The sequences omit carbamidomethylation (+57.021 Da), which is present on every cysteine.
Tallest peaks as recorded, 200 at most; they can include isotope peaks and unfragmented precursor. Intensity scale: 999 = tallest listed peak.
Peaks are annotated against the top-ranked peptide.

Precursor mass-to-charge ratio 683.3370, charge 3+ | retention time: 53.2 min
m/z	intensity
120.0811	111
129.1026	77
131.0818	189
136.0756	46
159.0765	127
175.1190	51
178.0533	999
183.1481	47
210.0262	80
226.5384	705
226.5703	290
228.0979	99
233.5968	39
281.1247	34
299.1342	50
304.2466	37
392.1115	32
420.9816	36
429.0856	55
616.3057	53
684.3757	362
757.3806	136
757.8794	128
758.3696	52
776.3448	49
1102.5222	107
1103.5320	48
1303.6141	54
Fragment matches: 616.3057 [y5], 776.3448 [y6], 1102.5222 [y9], 1303.6141 [y11], 757.3806 [y13^2], 159.0765 [b2], 129.1026 [y1-H2O], 228.0979 [b3-H2O], 299.1342 [b4-H2O], 131.0818 [a2], 120.0811 [imm(F)], 757.8794 [y13^2 M+1], 1103.5320 [y9 M+1]
Best candidate: SASAFAPISNPTKCPWGEK (prob. 90%)
Calculated mass: 2046.9833 Da | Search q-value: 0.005 | From protein: S-formylglutathione hydrolase (FOMPIDRAFT_150175, S8EG24) | Residues: 175-193 | Precursor neutral mass: 2046.989 Da

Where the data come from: Source species: Fomitopsis pinicola. Proteins were subjected to digestion with trypsin. The peptides were measured on Orbitrap Exploris 480.